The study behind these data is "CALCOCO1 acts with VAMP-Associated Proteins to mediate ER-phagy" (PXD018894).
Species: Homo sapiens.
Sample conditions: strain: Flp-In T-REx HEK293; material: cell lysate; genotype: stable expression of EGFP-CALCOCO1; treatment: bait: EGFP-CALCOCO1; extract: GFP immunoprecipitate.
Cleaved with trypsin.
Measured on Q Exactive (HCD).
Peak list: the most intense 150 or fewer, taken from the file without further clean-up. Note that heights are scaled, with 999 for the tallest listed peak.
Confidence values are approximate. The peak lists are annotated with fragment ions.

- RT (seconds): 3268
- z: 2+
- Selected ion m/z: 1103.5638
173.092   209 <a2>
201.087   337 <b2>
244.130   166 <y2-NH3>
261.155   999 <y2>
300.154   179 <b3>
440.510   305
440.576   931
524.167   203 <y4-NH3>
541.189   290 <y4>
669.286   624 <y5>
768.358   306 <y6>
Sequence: EAVVNTQELLDLLVKC[Trioxidation]ENK - 40%; something unlisted - 60%
Neutral mass: 2205.113 Da